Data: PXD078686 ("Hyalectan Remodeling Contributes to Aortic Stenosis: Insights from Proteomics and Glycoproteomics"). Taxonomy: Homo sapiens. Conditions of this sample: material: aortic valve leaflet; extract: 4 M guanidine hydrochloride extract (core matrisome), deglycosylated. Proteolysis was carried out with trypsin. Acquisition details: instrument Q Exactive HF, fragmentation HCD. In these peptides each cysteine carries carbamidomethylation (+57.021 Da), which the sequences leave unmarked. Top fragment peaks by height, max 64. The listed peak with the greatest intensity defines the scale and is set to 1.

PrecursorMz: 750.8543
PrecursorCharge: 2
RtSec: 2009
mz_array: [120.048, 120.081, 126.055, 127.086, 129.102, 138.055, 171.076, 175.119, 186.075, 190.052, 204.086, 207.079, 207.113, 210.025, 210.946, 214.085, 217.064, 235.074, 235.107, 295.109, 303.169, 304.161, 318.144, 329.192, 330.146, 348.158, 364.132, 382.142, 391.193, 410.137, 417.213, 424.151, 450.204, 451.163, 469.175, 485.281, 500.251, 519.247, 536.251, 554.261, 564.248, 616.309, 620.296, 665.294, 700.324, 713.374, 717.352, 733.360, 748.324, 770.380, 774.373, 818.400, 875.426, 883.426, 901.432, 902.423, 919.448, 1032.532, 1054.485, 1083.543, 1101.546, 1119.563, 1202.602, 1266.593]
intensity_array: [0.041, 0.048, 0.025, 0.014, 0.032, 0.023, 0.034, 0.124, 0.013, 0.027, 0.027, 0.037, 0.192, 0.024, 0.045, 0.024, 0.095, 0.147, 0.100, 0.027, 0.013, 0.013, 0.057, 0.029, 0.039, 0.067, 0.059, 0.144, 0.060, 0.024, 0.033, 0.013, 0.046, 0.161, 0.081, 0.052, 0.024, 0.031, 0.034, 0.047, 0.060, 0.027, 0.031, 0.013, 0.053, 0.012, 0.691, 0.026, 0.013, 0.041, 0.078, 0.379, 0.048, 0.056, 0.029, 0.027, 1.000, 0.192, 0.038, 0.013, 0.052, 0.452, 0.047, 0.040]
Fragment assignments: y1+ (175.119) | y2+ (304.161) | y3+ (391.193) | y4+ (519.247) | y5+ (620.296) | y6+ (717.352) | y7+ (818.400) | y8+ (919.448) | y9+ (1032.532) | y10+ (1119.563) | y11+ (1266.593) | b2+ (235.107) | b3+ (382.142) | b4+ (469.175) | y6-NH3+ (700.324) | y8-H2O+ (901.432) | y8-NH3+ (902.423) | y10-H2O+ (1101.546) | y11-CH4SO+ (1202.602) | b3-CH4SO+ (318.144) | b3-H2O+ (364.132) | b4-H2O+ (451.163) | b5-H2O+ (564.248) | b6-H2O+ (665.294) | a2+ (207.113) | M[+15.9949]S-CO internal (207.079) | M[+15.9949]S-H2O internal (217.064) | M[+15.9949]S internal (235.074) | FM[+15.9949] internal (295.109) | M[+15.9949]SL-H2O internal (330.146) | M[+15.9949]SL internal (348.158) | imm. F (120.081)
Candidate peptides: {"SFM[+15.9949]SLTTPTQSER": "99%"}
Modifications: oxidation on M3; Formula: C62H101N17O24S; Theoretical neutral mass: 1499.6926 Da; Matched intensity: 82%; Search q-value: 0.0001; Protein match: Versican core protein (VCAN, P13611); Precursor neutral mass: 1499.694 Da; Residues the ladder does not order: S1-F2